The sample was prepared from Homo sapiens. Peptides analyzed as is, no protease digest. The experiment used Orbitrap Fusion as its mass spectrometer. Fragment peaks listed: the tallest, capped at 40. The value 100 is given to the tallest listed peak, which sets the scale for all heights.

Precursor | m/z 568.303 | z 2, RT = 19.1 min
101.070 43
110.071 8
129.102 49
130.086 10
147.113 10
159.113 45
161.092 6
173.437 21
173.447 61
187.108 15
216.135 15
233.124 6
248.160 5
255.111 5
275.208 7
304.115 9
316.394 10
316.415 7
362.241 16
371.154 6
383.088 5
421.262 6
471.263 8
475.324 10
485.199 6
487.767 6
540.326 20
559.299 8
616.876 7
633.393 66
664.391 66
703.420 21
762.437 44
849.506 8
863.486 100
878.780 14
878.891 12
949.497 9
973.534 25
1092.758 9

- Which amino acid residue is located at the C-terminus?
  K = lysine.

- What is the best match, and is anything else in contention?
  GSQTESALSKK
Certainty: very strong, 99%
Alternative assignments: none

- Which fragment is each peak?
  147.113 → y_1
275.208 → y_2
362.241 → y_3
475.324 → y_4
633.393 → y_6
762.437 → y_7
863.486 → y_8
129.102 → y_1-H2O
130.086 → y_1-NH3
973.534 → y_9-H2O
255.111 → b_3-H2O
485.199 → b_5-H2O
559.299 → p-H2O++
101.070 → Q immonium